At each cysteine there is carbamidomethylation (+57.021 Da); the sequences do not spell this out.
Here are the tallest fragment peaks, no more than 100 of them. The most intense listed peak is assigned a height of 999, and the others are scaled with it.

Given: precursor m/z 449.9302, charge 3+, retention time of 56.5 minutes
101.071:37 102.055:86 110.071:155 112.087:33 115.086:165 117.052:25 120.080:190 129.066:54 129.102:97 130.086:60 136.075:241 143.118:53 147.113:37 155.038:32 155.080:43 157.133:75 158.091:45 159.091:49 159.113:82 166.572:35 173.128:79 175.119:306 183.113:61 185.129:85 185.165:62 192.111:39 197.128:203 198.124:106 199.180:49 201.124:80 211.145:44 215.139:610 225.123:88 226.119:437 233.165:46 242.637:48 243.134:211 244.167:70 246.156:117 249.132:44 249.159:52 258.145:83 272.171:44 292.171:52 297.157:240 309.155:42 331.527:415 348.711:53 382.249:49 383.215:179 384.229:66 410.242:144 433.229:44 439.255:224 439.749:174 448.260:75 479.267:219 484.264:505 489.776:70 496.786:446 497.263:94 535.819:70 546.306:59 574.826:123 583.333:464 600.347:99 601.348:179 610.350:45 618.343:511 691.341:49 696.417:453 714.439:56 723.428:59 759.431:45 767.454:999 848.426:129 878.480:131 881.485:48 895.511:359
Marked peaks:
175.119: y1 +R
246.156: y2 +A
383.215: y3 +H
192.111: y3 2+
484.264: y4 +T
242.637: y4 2+
583.333: y5 +V
292.171: y5 2+
696.417: y6 +L
348.711: y6 2+
767.454: y7 +A
384.229: y7 2+
895.511: y8 +Q
448.260: y8 2+
496.786: y9 2+ +P
331.527: y9 3+
243.134: b2 +EI
158.091: y1-NH3
878.480: y8-NH3
439.255: y8-H2O 2+
439.749: y8-NH3 2+
225.123: b2-H2O
102.055: a1
215.139: a2
157.133: int(AL-CO)
173.128: int(VT-CO)
183.113: int(VT-H2O)
185.129: int(AL)
198.124: int(PQ-CO)
201.124: int(VT)
211.145: int(LP)
226.119: int(PQ)
297.157: int(PQA)
410.242: int(LPQA)
101.071: Q immonium
110.071: H immonium
112.087: R-NH3 immonium
Candidates, best first:
#1 EILPQALVTHAR (very high)
Calculated monoisotopic mass: 1346.7670 Da; Mass error: +1.3 ppm; Intensity explained: 67%; Cleavages seen: 10 of 11; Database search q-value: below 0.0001; Order taken from the database: E1-I2

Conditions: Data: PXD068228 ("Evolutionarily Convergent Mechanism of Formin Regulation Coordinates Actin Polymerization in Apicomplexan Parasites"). Sampled organism(s): Toxoplasma gondii ME49. Sample details: strain: ME49; extract: in-gel tryptic digest. Proteolysis: trypsin. Instrument | Orbitrap Eclipse.